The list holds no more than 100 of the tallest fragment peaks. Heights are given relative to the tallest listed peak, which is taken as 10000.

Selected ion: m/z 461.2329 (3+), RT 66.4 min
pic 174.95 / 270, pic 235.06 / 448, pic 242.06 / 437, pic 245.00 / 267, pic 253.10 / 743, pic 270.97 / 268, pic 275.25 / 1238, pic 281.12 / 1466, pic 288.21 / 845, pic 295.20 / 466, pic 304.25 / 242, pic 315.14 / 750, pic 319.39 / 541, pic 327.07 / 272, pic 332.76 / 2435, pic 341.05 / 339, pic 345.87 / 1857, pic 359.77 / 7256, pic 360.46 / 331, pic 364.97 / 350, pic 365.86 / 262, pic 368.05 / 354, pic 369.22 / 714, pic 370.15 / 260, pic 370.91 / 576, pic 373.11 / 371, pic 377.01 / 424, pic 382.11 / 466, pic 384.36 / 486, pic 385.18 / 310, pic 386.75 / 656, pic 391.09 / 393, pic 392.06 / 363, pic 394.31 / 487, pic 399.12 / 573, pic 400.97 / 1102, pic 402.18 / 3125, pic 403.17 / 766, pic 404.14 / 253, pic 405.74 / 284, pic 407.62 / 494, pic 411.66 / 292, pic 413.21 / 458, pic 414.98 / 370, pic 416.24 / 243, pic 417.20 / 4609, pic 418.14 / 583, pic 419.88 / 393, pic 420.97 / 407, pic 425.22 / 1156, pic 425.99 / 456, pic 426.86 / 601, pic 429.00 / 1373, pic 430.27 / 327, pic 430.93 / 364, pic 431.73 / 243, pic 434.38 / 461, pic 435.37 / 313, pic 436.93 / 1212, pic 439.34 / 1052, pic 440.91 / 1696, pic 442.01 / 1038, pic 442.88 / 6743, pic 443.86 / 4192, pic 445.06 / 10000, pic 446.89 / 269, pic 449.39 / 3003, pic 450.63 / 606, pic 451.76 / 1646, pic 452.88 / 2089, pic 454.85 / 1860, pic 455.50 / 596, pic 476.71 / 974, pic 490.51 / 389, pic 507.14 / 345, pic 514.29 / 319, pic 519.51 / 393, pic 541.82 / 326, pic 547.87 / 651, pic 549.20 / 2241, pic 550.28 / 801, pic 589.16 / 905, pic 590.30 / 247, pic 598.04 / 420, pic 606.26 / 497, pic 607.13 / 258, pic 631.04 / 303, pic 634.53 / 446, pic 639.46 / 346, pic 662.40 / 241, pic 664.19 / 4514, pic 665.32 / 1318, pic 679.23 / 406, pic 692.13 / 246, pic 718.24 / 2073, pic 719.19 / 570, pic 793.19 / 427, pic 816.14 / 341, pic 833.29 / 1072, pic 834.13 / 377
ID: (cam)-IRDFEDFNLR
Confidence: 70%
Competing matches: none in contention
Observed mass: 1380.677 Da
Peak labels: y1 (174.95); y2 (288.21); y3 (402.18); y4 (549.20); y4(2+) (275.25); y5 (664.19); y5(2+) (332.76); b2 (327.07); b4 (589.16); b5 (718.24); b5(2+) (359.77); b6 (833.29); b6(2+) (417.20); b3-17 (425.22); y3 13C (403.17); y4 13C (550.28); b4 13C (590.30); y5 13C (665.32); b5 13C (719.19); b6 13C (834.13)

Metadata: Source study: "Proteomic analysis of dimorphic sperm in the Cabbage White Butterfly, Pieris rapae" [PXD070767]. Organism(s): Pieris rapae rapae. The study characterizes the sperm proteome of the Cabbage White butterfly, comparing fertilizing eupyrene sperm with anucleate apyrene sperm. Sperm morphs were separated by panning from wild-caught adult males, pooled three males per biological replicate (six per morph), and analyzed label-free with technical replicates. Conditions of this sample: health: wild-caught adult male. Digested with trypsin. The instrument in this experiment was Orbitrap Fusion Lumos; ions were fragmented by CID. Fragment m/z values are accurate only to about 0.5.